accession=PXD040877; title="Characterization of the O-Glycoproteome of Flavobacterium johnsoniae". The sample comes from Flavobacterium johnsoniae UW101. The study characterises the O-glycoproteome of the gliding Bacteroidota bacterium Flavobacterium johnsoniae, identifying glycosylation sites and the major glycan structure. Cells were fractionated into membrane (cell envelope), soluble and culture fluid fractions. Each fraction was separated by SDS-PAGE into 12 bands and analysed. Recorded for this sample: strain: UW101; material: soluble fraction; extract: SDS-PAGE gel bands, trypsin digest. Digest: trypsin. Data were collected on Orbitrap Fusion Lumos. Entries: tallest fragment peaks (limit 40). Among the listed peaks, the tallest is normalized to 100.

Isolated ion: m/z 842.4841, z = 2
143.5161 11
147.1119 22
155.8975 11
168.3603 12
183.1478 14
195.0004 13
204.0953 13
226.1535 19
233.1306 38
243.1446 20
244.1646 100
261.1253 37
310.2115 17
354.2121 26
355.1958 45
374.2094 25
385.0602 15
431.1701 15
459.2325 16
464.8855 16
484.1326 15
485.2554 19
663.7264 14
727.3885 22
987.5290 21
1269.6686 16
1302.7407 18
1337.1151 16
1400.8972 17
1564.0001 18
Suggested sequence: M(ox)LLNKLEELLVQPK (very likely, 90%)
Mods: oxidation on M1 | Precursor error: -6.2 ppm | Bond coverage: 4 of 13 | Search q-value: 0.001 | Protein: DUF58 domain-containing protein (Fjoh_1349, A5FK90) | Location: 153-166 | Taxon: Flavobacterium johnsoniae | Observed mass: 1682.954 Da
Marked peaks:
143.5161 11 ?
147.1119 22 y1
155.8975 11 ?
168.3603 12 ?
183.1478 14 ?
195.0004 13 ?
204.0953 13 ?
226.1535 19 y2-18
233.1306 38 a2
243.1446 20 internal-NK
244.1646 100 y2
261.1253 37 b2
310.2115 17 b3-64
354.2121 26 y3-18
355.1958 45 y3-17
374.2094 25 b3
385.0602 15 ?
431.1701 15 ?
459.2325 16 ?
464.8855 16 ?
484.1326 15 ?
485.2554 19 b8-18^2+
663.7264 14 ?
727.3885 22 ?
987.5290 21 ?
1269.6686 16 ?
1302.7407 18 ?
1337.1151 16 ?
1400.8972 17 ?
1564.0001 18 ?